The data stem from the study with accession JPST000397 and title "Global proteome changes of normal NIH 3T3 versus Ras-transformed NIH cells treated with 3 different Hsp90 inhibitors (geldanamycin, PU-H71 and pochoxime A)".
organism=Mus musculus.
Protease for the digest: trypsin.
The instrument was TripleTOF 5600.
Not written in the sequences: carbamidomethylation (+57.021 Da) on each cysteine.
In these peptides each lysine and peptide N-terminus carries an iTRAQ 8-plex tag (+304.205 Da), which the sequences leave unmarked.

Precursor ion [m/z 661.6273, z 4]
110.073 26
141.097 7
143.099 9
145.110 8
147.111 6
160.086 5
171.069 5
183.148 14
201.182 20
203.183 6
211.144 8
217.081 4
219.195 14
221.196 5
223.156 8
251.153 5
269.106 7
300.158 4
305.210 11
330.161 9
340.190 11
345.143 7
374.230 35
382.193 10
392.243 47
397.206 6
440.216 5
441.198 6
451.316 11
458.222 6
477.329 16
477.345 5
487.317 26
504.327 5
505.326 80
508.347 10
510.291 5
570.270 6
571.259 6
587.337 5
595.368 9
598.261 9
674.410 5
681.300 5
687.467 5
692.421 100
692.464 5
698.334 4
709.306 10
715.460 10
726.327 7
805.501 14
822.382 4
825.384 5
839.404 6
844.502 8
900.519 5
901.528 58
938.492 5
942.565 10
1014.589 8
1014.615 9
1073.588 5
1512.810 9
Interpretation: SIPLEGLVQSELMHLPSGK
Conf.: very strong, 99%
Elemental formula: C104[13C]14H199N29[15N]2O34S; Theoretical neutral mass: 2642.4927 Da; Precursor mass error: -4.8 ppm; Matched intensity: 63%; Cleavages seen: 12 of 18; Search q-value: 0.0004
Interpreted peaks: 110.073 imm. H, 183.148 int. IP-CO, 211.144 int. IP, 217.081 int. SE, 269.106 int. MH, 305.210 whole tag, 392.243 b1+, 397.206 int. PLEG, 451.316 y1+, 458.222 int. QSEL, 477.329 a2+, 487.317 b2-H2O+, 505.326 b2+, 510.291 int. PLEGL, 595.368 y3+, 674.410 y4-H2O+, 687.467 a4+, 692.421 y4+, 715.460 b4+, 805.501 y5+, 844.502 b5+, 901.528 b6+, 942.565 y6+, 1014.615 b7+, 1073.588 y7+, 1512.810 y11-H2O+